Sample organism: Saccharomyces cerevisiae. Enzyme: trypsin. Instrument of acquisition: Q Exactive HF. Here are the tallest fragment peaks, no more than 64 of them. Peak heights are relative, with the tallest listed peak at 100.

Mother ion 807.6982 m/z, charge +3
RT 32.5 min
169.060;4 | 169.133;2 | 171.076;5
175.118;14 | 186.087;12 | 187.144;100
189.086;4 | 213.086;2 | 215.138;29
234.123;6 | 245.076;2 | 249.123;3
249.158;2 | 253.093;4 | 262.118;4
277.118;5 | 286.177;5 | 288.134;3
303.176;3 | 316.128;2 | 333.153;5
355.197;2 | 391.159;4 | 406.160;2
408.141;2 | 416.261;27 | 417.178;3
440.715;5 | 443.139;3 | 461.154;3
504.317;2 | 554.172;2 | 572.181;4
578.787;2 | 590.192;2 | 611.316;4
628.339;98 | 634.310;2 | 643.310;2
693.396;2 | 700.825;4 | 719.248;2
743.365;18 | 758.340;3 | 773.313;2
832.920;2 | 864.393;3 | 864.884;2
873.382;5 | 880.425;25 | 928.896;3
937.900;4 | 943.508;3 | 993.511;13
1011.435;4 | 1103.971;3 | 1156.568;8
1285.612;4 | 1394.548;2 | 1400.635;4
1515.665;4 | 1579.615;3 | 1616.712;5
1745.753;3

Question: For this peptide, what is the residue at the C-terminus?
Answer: R, that is, arginine.

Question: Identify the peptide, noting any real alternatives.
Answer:
- TIANFEETDDEYLHDPDLQR, probability 0.99

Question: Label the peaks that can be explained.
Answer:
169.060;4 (unknown) | 169.133;2 (unknown) | 171.076;5 (unknown)
175.118;14 (y(1)) | 186.087;12 (internal-AN) | 187.144;100 (a(2))
189.086;4 (unknown) | 213.086;2 (internal-DP) | 215.138;29 (b(2))
234.123;6 (internal-NF-CO) | 245.076;2 (internal-DE) | 249.123;3 (internal-FE-CO)
249.158;2 (unknown) | 253.093;4 (internal-HD) | 262.118;4 (internal-NF)
277.118;5 (internal-FE) | 286.177;5 (b(3)) | 288.134;3 (unknown)
303.176;3 (y(2)) | 316.128;2 (unknown) | 333.153;5 (internal-ANF)
355.197;2 (unknown) | 391.159;4 (internal-NFE) | 406.160;2 (internal-FEE)
408.141;2 (internal-DEY) | 416.261;27 (y(3)) | 417.178;3 (unknown)
440.715;5 (y(7)²⁺) | 443.139;3 (unknown) | 461.154;3 (unknown)
504.317;2 (unknown) | 554.172;2 (unknown) | 572.181;4 (unknown)
578.787;2 (y(9)²⁺) | 590.192;2 (unknown) | 611.316;4 (y(5)-NH3)
628.339;98 (y(5)) | 634.310;2 (y(10)-H2O²⁺) | 643.310;2 (y(10)²⁺)
693.396;2 (unknown) | 700.825;4 (y(11)²⁺) | 719.248;2 (unknown)
743.365;18 (y(6)) | 758.340;3 (y(12)²⁺) | 773.313;2 (unknown)
832.920;2 (unknown) | 864.393;3 (unknown) | 864.884;2 (unknown)
873.382;5 (y(14)²⁺) | 880.425;25 (y(7)) | 928.896;3 (y(15)-H2O²⁺)
937.900;4 (y(15)²⁺) | 943.508;3 (unknown) | 993.511;13 (y(8))
1011.435;4 (y(16)²⁺) | 1103.971;3 (y(18)²⁺) | 1156.568;8 (y(9))
1285.612;4 (y(10)) | 1394.548;2 (unknown) | 1400.635;4 (y(11))
1515.665;4 (y(12)) | 1579.615;3 (unknown) | 1616.712;5 (y(13))
1745.753;3 (y(14))

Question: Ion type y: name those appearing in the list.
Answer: y1, y2, y3, y5, y6, y7, y8, y9, y10, y11, y12, y13, y14, y15, y16 and y18.